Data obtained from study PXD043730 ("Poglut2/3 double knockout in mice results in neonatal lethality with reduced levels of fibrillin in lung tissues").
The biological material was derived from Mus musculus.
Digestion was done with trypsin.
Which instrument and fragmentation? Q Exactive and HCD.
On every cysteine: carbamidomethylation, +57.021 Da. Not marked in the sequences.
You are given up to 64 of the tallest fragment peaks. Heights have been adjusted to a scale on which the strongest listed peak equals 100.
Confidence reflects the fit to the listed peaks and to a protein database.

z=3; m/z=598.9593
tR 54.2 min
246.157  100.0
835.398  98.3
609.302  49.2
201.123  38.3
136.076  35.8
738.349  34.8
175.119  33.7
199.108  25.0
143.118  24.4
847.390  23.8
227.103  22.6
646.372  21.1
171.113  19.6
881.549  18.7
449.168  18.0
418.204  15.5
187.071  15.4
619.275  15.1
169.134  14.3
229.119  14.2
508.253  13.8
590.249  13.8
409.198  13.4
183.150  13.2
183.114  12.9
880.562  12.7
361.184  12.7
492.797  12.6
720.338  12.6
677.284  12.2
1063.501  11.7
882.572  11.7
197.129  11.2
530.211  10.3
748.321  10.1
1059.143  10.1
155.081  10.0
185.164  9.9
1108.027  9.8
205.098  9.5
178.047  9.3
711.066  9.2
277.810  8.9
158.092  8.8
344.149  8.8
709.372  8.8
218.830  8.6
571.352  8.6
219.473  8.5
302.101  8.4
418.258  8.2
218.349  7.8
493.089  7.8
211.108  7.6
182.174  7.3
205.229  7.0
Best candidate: VAFGEDIDLPETFDAR
Conf.: firm, 99%
Calculated monoisotopic mass: 1793.8472 Da
Precursor error: +4.9 ppm
Matched intensity: 66%
Backbone bonds with an ion: 11 of 15
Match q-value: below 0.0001
From protein: Cathepsin B (Ctsb, P10605)
Location: 72-87
Annotation: 246.157 y2 | 835.398 y7 | 609.302 y5 | 201.123 int. DI-CO | 738.349 y6 | 175.119 y1 | 199.108 int. PE-CO | 143.118 a2 | 847.390 b8 | 227.103 int. PE | 171.113 b2 | 449.168 int. FGED | 418.204 y7^2+ | 187.071 int. GE | 619.275 b6 | 229.119 int. DI | 508.253 y4 | 590.249 int. PETFD | 409.198 y7-H2O^2+ | 361.184 y3 | 720.338 y6-H2O | 1063.501 y9 | 205.098 int. FG | 158.092 y1-NH3 | 344.149 int. DID | 302.101 int. GED